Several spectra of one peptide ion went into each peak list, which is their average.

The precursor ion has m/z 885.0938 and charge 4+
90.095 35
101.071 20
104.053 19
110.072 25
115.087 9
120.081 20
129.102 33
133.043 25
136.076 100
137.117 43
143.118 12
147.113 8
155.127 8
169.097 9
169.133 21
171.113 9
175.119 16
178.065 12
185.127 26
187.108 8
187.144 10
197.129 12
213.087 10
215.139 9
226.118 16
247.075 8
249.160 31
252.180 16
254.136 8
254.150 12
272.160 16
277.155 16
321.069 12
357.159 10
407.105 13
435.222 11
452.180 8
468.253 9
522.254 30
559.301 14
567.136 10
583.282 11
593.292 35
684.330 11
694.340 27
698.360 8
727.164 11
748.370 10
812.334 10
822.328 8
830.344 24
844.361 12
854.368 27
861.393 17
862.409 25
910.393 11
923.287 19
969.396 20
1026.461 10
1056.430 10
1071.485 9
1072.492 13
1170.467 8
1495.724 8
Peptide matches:
1. MSKC(cam)SADETPVCCCMDVGTIMDNSDC(cam)TASYSR (toss-up, 60%)
Ions assigned: 136.076 (Imm-Y) | 133.043 (Imm-C(cam)) | 830.344 (y_15-H2O^2) | 104.053 (Imm-M) | 175.119 (y_1) | 844.361 (y_7) | 583.282 (y_5) | 684.330 (y_6)

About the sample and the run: Source species: Escherichia coli. Tandem mass spectra were obtained by HCD.